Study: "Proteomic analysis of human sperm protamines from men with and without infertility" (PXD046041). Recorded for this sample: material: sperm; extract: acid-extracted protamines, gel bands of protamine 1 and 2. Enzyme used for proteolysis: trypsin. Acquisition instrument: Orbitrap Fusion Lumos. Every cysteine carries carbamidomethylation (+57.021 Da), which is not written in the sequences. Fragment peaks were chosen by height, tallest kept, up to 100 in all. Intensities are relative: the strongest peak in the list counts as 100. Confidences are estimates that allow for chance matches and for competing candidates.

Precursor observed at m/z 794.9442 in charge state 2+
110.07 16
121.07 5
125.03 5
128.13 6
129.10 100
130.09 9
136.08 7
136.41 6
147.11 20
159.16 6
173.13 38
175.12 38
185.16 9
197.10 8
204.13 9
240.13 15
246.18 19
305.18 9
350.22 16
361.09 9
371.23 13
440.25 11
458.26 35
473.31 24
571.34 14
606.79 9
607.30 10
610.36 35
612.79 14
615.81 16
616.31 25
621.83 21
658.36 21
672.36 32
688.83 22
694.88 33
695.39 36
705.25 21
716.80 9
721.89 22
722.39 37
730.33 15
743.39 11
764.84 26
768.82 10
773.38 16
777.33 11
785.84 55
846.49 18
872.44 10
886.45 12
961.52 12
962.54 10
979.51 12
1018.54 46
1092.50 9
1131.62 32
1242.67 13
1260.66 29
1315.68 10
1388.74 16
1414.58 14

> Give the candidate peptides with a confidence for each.
1) SIKELGDHVHNLVK, probability 0.99

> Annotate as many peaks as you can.
  147.11 y1
  246.18 y2
  473.31 y4
  610.36 y5
  846.49 y7
  961.52 y8
  1018.54 y9
  1131.62 y10
  1260.66 y11
  1388.74 y12
  694.88 y12++
  458.26 b4
  571.34 b5
  743.39 b7
  979.51 b9
  615.81 b11++
  672.36 b12++
  721.89 b13++
  129.10 y1-H2O
  130.09 y1-NH3
  1242.67 y11-H2O
  621.83 y11-H2O++
  440.25 b4-H2O
  606.79 b11-H2O++
  607.30 b11-NH3++
  173.13 a2
  371.23 internal-IKE
  110.07 imm(H)
  695.39 y12++ isotope
  722.39 b13++ isotope

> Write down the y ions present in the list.
y1, y2, y4, y5, y7, y8, y9, y10, y11 and y12.

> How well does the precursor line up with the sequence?
The m/z should be 794.9439 in theory, so the error is +0.4 ppm.